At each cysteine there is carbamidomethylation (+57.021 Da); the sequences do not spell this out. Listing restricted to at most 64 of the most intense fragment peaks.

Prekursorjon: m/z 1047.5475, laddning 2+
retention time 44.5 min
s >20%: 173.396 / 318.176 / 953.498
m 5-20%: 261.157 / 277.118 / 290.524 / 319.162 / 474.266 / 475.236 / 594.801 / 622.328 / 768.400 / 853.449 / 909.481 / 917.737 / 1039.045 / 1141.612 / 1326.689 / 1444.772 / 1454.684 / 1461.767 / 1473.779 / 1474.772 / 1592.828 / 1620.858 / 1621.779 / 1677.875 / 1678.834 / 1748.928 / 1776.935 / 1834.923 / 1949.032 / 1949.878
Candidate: FQ(deam)ILMYRPLYFFGVGNK
Confidence: tentative, 60%
Observed mass: 2093.080 Da
Assigned peaks: 261.157 is y2, 318.176 is y3, 474.266 is y5, 768.400 is y7, 1141.612 is y10, 909.481 is y15++, 277.118 is b2, 953.498 is b7, 1326.689 is b10, 1473.779 is b11, 1620.858 is b12, 1677.875 is b13, 1776.935 is b14, 1748.928 is a14, 1039.045 is prec-NH3++, 1474.772 is b11 M+1

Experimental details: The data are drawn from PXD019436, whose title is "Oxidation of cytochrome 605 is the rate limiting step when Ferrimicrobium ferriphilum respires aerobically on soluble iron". Sample: Ferrimicrobium acidiphilum DSM 19497. The study asks which respiratory proteins let the acidophilic actinobacterium Ferrimicrobium acidiphilum oxidise extracellular ferrous iron, combining in situ absorbance kinetics on intact cells with genomic and proteomic analysis. For the proteome, a single cell pellet was digested and fractionated offline into 12 fractions, each analysed by LC-MS/MS. Recorded for this sample: run type: fraction series; strain: DSM 19497; material: cells; fraction: basic reverse phase fraction 10. The protease here was trypsin. MS instrument: Orbitrap Fusion | fragmentation: HCD.